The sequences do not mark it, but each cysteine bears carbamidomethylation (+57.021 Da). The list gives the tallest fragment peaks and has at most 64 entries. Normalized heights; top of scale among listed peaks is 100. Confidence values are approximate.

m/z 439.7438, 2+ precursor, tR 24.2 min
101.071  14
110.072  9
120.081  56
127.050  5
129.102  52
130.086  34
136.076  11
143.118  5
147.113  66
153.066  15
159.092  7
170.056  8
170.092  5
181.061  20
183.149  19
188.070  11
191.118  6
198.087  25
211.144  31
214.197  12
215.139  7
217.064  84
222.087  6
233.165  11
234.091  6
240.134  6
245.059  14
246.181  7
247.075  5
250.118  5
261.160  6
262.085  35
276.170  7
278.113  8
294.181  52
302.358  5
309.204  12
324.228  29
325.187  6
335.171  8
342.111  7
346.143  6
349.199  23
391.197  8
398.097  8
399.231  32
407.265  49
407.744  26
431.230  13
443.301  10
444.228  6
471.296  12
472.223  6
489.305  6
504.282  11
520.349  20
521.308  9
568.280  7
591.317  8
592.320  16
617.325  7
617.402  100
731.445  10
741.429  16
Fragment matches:
147.11 y1 +K
294.18 y2 +F
407.27 y3 +L
520.35 y4 +I
617.40 y5 +P
309.20 y5++
731.45 y6 +N
262.09 b2 +M[Oxidation]N
472.22 b4 +PI
129.10 y1-H2O
130.09 y1-NH3
276.17 y2-H2O
198.09 b2-CH4SO
245.06 b2-NH3
342.11 b3-NH3
521.31 b5-CH4SO
568.28 b5-NH3
234.09 a2
444.23 a4
407.74 p-CH4SO++
431.23 p-NH3++
183.15 int(PI-CO)
211.14 int(PI)
233.17 int(LF-CO)
261.16 int(LF)
324.23 int(PIL)
325.19 int(NPI)
471.30 int(PILF)
120.08 F immonium
Interpretation: M[Oxidation]NPILFK
ID confidence: very strong, 99%
Runners-up: none
Elemental formula: C41H67N9O10S
Calculated mass: 877.4732 Da
Precursor error: -0.1 ppm
Intensity explained: 63%
Order taken from the database: none

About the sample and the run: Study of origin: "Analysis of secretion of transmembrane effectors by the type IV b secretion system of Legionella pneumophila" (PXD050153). Material from Legionella pneumophila was analysed. Proteins were subjected to digestion with trypsin. Acquisition: HCD on Q Exactive.